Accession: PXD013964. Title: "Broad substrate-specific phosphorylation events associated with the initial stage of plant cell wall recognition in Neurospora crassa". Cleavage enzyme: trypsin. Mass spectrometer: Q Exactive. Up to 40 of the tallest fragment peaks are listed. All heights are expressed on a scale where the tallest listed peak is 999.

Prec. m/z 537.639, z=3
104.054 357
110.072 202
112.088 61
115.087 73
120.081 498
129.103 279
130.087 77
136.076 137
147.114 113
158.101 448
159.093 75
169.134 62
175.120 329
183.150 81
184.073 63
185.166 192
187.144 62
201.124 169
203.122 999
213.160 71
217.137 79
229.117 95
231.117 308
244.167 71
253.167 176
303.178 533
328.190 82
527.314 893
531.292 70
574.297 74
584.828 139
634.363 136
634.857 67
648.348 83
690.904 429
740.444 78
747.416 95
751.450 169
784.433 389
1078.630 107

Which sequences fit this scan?
MVLVDLRPIGVDGAR [almost certain, 99%]

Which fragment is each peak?
104.054	imm M
112.088	imm R-NH3
175.120	y1
185.166	internal-VL-CO
201.124	internal-DL-CO
203.122	a2
213.160	internal-VL
229.117	internal-DL
231.117	b2
303.178	y3
328.190	internal-LVD
527.314	y10^2
574.297	y6
584.828	y11^2
634.363	y12^2
690.904	y13^2
740.444	y14^2
784.433	y8

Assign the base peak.
Peak at m/z 203.122, assigned a2: the first 2 residues (MV), charge 1+, minus CO.

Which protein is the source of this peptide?
Serine hydroxymethyltransferase, cytosolic (for, P34898), residues 350 to 364.